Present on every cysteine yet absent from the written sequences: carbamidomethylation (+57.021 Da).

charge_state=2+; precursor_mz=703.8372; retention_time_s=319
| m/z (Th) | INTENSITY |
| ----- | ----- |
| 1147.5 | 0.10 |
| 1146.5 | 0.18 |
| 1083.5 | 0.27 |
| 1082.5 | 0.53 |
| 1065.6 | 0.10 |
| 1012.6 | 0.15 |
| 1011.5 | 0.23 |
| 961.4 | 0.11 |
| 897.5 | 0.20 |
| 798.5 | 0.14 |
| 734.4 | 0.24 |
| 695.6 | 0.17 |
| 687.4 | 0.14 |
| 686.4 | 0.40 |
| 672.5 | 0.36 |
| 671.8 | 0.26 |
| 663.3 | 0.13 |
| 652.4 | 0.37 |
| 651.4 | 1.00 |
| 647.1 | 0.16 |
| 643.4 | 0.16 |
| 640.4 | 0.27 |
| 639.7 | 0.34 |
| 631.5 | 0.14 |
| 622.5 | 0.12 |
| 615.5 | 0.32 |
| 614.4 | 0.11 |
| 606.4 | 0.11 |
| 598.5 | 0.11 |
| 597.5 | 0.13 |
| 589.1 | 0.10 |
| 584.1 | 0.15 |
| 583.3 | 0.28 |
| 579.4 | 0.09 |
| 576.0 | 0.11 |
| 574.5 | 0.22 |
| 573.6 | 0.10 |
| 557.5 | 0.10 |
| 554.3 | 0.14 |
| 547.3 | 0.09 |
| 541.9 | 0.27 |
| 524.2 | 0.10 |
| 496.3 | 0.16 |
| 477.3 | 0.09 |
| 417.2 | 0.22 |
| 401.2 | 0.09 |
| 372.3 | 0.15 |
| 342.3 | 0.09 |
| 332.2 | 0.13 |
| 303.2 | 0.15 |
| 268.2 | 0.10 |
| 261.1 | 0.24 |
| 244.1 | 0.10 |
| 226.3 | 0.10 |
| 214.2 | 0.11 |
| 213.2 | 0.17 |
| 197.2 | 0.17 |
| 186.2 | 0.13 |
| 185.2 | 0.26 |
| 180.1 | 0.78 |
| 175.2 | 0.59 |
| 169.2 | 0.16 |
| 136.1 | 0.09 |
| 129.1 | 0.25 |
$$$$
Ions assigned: y1 at 175.2; y2 at 303.2; y3 at 417.2; y4 at 554.3; y5 at 651.4; y6 at 798.5; y7 at 961.4; y9 at 1146.5; b2 at 261.1; b3 at 332.2; imm. Y at 136.1; y5 13C at 652.4; y9 13C at 1147.5
Plausible peptides:
1) IM(+15.99)ANYM(+15.99)PHNKR | 0.99
Modified residues: oxidation on M2 and oxidation on M6 | Formula: C59H95N19O17S2 | Error: +0.3 ppm | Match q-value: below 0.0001 | Source protein: [Ribosomal protein uS5]-alanine N-acetyltransferase (rimJ, P0A949) | Species: Escherichia coli | Observed mass: 1405.660 Da | Stretches of unproven order: I1-M2

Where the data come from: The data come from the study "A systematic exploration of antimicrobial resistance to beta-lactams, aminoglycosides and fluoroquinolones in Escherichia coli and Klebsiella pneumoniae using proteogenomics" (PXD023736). This sample is of Escherichia coli origin. Recorded for this sample: material: cell pellet; medium: Mueller-Hinton II broth; time: overnight culture. Cleaved with trypsin. How were the spectra acquired? On Orbitrap Fusion Lumos, using HCD. Fragments were measured at unit resolution, so match them within 0.5 m/z.